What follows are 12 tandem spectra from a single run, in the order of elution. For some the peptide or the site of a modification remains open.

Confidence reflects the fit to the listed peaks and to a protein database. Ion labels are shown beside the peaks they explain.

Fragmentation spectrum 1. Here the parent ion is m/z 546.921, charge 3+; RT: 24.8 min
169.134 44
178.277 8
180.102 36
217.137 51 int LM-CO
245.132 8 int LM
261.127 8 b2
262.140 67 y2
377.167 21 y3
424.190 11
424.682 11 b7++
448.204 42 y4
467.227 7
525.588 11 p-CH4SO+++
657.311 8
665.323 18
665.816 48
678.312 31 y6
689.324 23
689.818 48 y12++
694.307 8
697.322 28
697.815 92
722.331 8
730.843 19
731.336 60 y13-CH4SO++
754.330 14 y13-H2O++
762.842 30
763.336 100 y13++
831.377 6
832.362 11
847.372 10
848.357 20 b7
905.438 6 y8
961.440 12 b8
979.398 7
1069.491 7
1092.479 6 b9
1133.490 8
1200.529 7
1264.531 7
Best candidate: IM(+15.99)SDRN(+0.98)NLMVADDK
Confidence: 70%
Alternatives: IM(+15.99)SDRNN(+0.98)LMVADDK, 25%
Neutral mass: 1637.741 Da

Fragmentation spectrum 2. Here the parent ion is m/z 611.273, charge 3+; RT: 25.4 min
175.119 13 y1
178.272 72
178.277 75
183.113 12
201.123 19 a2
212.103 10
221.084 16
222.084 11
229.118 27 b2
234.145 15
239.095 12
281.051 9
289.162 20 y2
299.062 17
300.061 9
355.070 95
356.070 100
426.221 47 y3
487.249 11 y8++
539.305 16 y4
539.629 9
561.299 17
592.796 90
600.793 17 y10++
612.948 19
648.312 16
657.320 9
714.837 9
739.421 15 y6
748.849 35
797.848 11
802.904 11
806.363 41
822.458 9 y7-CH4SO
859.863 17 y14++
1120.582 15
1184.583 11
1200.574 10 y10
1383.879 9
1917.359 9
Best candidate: IDC(+57.02)NEP(+15.99)NSM(+15.99)SLIHNR
Confidence: 45%
Neutral mass: 1830.797 Da

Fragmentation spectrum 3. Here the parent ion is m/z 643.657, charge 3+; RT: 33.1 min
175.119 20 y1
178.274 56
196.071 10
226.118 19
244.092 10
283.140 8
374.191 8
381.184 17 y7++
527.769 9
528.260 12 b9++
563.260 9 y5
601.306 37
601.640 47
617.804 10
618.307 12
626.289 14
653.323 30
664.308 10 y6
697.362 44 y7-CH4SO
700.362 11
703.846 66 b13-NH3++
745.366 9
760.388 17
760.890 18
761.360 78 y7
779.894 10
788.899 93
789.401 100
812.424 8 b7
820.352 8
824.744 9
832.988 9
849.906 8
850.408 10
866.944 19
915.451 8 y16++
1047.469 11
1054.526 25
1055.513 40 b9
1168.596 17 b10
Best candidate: VRIQEN(+0.98)ANEIPTGSM(+15.99)PR
Confidence: 40%
Alternatives: VRIQ(+0.98)ENANEIPTGSM(+15.99)PR, 30%; VRIQENAN(+0.98)EIPTGSM(+15.99)PR, 5%
Neutral mass: 1927.949 Da

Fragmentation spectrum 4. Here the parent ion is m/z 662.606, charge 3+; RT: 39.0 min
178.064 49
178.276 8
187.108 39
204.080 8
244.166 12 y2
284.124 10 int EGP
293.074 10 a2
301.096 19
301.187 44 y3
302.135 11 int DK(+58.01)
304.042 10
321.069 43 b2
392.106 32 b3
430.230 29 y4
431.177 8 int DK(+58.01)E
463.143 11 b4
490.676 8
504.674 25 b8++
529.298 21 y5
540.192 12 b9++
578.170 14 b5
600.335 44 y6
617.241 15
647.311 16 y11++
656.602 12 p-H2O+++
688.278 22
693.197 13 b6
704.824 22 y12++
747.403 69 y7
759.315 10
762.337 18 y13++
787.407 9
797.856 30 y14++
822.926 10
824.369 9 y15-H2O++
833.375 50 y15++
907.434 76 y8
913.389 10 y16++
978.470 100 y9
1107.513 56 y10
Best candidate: C(+57.02)C(+57.02)AADDK(+58.01)EAC(+57.02)FAVEGPK
Confidence: 75%
Neutral mass: 1984.796 Da

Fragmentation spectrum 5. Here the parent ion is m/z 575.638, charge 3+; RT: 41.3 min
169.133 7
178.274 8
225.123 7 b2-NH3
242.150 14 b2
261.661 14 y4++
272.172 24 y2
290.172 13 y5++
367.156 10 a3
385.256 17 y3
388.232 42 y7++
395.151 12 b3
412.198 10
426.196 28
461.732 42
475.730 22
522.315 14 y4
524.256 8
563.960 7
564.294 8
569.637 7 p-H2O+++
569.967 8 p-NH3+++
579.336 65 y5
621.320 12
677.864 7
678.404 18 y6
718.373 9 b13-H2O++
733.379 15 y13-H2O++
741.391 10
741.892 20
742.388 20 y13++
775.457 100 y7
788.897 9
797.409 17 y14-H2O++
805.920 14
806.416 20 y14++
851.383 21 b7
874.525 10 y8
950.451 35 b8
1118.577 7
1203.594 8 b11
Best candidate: IQELSQQVPVGHIPR with an aluminium ion in place of three protons (+23.958 Da); the site is not settled
Confidence: 90%
Neutral mass: 1723.892 Da

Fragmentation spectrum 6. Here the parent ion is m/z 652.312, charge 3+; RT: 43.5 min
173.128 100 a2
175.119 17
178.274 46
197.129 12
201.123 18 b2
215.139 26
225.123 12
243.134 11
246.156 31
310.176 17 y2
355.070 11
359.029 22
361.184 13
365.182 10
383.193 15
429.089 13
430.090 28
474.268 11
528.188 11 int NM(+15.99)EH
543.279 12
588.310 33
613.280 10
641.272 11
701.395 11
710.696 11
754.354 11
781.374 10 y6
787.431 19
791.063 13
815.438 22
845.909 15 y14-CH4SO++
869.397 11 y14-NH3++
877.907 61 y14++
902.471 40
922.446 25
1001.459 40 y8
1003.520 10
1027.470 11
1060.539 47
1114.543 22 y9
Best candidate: TVNM(+15.99)EHLIGYNEDIYK
Confidence: 80%
Alternatives: TVNMEH(+15.99)LIGYNEDIYK, 5%
Neutral mass: 1953.914 Da

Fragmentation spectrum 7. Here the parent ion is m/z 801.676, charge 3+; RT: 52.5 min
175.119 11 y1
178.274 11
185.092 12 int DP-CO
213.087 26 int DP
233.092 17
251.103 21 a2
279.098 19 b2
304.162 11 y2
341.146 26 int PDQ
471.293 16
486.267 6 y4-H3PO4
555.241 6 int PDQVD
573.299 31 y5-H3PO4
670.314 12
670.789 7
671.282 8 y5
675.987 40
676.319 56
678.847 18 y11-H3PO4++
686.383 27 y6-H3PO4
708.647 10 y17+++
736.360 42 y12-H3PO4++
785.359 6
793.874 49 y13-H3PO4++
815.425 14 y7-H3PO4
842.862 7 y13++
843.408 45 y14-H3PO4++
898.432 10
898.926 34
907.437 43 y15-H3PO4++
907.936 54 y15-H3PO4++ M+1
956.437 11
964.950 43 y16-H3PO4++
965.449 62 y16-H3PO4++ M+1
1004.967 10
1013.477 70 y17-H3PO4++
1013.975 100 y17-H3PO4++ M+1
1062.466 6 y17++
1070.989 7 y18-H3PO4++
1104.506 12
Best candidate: YDPDQVDDREQQELSLS(+79.97)ER picked at isotope +1
Confidence: 80%
Alternatives: YDPDQVDDREQQELS(+79.97)LSER picked at isotope +1, 15%
Neutral mass: 2402.006 Da (M+1 peak)

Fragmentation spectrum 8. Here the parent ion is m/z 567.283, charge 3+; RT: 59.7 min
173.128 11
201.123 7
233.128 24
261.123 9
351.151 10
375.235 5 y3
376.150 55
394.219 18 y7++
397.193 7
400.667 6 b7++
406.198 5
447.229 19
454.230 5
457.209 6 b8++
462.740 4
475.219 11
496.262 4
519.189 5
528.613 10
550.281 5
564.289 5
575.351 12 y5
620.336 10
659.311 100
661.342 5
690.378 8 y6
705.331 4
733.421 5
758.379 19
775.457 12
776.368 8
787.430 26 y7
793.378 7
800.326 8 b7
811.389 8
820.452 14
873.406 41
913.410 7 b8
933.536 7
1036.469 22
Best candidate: DPHQNIALPDSLLSR, carrying an aluminium ion in place of three protons (+23.958 Da) at an undetermined site
Confidence: 40%
Neutral mass: 1698.827 Da

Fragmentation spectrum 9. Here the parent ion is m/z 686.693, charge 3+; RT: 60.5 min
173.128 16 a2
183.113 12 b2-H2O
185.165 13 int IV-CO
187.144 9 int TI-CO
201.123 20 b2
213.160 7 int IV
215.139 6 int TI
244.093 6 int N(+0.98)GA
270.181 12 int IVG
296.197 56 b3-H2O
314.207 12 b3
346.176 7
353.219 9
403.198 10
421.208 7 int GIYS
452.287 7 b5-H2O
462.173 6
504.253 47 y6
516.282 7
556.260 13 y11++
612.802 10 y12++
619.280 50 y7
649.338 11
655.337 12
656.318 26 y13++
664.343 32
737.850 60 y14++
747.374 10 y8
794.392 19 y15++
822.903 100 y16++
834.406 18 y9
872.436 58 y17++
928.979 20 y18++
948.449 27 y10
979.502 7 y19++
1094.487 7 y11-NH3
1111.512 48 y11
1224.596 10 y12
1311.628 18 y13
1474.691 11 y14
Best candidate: VTIVGIYSIYNSKN(+0.98)GAGSGR picked at isotope +1
Confidence: 70%
Neutral mass: 2057.057 Da (M+1 peak)

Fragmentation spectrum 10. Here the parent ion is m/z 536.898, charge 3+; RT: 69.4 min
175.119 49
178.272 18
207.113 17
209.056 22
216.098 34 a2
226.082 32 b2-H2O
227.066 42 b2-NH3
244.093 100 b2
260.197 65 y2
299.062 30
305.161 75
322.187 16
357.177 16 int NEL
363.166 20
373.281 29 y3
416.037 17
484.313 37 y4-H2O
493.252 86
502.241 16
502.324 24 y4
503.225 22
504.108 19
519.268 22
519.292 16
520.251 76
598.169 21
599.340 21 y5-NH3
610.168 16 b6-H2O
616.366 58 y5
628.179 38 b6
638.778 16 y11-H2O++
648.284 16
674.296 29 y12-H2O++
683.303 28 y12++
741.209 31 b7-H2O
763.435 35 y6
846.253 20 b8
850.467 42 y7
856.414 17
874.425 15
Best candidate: DQASDSMSFNELIK and an aluminium ion in place of three protons (+23.958 Da), position not fixed by the fragments
Confidence: 90%
Neutral mass: 1607.672 Da

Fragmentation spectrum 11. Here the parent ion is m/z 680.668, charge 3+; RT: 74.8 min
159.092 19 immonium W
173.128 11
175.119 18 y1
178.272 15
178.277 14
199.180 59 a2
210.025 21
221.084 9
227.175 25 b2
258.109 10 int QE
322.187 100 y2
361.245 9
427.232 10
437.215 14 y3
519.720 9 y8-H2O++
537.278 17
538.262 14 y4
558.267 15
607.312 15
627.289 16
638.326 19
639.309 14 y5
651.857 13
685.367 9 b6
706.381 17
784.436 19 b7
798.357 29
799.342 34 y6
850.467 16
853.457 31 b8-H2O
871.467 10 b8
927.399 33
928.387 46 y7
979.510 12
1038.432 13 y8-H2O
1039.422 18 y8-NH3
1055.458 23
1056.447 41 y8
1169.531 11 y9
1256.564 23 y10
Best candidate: IIWGTNVSIQEC(+57.02)TTN(+0.98)FR
Confidence: 99%
Theoretical neutral mass: 2038.9782 Da
Bond coverage: 12 of 16
Neutral mass: 2038.982 Da
Order taken from the database: W3-N6

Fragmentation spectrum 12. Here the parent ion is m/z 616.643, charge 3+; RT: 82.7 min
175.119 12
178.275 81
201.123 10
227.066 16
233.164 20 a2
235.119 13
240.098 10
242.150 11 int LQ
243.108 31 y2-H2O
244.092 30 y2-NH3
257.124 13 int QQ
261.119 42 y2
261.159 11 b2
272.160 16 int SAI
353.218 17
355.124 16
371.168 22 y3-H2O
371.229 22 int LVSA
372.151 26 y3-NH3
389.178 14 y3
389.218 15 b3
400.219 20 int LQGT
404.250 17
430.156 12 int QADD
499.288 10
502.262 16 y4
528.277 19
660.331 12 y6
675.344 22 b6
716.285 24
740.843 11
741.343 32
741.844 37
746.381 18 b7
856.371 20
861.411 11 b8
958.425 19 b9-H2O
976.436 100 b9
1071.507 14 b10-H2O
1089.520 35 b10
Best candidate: FLQGTQADDLVSAIQQN
Confidence: 99%
Theoretical neutral mass: 1846.9061 Da
Bond coverage: 11 of 16
Neutral mass: 1846.907 Da
Specificity: one end was not made by the enzyme
Order taken from the database: F1-L2, G4-Q6, S12-A13, Q16-N17

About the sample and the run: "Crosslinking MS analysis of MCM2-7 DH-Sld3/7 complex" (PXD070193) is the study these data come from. Sample source (organism): Saccharomyces cerevisiae. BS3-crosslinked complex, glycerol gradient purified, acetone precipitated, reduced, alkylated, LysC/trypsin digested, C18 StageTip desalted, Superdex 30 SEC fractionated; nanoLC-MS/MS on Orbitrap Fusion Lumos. Sample conditions: run type: fraction series; material: purified MCM2-7 double hexamer-Sld3/Sld7 protein complex; treatment: BS3 crosslinking; dose: 5 mM BS3; extract: tryptic peptides, size exclusion enriched crosslinked peptides; fraction: SEC fraction 10. Cleavage enzyme: trypsin. The instrument was Orbitrap Fusion Lumos.